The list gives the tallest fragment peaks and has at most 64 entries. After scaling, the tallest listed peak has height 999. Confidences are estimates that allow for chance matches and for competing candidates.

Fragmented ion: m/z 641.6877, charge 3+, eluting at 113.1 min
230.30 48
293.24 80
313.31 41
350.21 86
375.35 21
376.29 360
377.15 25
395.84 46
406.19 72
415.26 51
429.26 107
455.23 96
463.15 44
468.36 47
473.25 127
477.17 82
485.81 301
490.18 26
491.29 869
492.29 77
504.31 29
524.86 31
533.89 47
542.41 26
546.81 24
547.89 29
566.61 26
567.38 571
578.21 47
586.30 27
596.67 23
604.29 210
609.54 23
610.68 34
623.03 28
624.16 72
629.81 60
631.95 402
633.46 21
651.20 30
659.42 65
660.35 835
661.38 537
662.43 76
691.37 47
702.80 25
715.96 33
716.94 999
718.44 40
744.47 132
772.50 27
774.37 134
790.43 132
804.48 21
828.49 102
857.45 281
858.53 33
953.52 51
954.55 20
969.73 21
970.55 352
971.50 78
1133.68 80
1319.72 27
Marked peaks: 376.29 [y1]; 377.15 [y1 isotope]; 395.84 [y5 2+]; 429.26 [b6 2+]; 473.25 [y2-H2O]; 477.17 [y6 2+]; 485.81 [b7 2+]; 491.29 [y2]; 492.29 [y2 isotope]; 533.89 [y7 2+]; 567.38 [b8 2+]; 586.30 [y3-H2O]; 604.29 [y3]; 631.95 [b9 2+]; 660.35 [b10 2+]; 661.38 [y4]; 662.43 [y4 isotope]; 716.94 [b11 2+]; 744.47 [b5]; 772.50 [y5-H2O]; 790.43 [y5]; 857.45 [b6]; 858.53 [b6 isotope]; 953.52 [y6]; 954.55 [y6 isotope]; 970.55 [b7]; 971.50 [b7 isotope]; 1133.68 [b8]; 1319.72 [b10]
Peptide call: (tmt)-EGDNVILYEGLDK(tmt), probability 99%
PTMs: a TMT 6/10/11-plex tag on the N-terminus and a TMT 6/10/11-plex tag on K13
Formula: C80[13C]8H141N17[15N]2O28
Calculated mass: 1922.0403 Da
Precursor mass error: +0.5 ppm
Share of listed intensity explained: 81%
Bond coverage: 8 of 12
Neutral mass: 1922.041 Da
Order not shown by the fragments: E1-V5

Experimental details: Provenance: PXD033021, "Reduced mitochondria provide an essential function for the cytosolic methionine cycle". This sample is of Paratrimastix pyriformis origin. The study maps the subcellular proteome of the free-living anaerobic flagellate Paratrimastix pyriformis, which has reduced mitochondria, using LOPIT. Differential centrifugation fractions were TMT-labelled, pooled into one multiplex and split into high-pH reversed-phase fractions, to assign proteins to organelles including those of one-carbon folate metabolism. Recorded for this sample: material: cells; tmt channels: differential centrifugation subcellular fractions (LOPIT). Proteins were subjected to digestion with trypsin. Measured on Orbitrap Fusion (CID). The fragment scans are low resolution (about ±0.5 m/z).